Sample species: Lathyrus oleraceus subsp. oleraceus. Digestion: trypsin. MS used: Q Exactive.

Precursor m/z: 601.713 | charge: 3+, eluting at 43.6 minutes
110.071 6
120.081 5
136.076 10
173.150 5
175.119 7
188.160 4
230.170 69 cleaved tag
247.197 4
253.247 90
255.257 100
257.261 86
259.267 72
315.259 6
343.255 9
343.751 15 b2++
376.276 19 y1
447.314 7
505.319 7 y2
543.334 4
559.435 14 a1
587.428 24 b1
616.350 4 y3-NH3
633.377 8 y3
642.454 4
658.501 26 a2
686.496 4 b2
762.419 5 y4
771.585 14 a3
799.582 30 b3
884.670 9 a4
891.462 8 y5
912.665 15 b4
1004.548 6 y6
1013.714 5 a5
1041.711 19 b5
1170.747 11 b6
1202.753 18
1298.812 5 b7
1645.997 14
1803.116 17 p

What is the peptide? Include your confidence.
[+229.1629]-K[+229.1629]VLLEEQEK[+229.1629]
Confidence: 99%

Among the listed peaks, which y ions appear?
y1, y2, y3, y4, y5 and y6.

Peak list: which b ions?
b1, b2, b3, b4, b5, b6 and b7.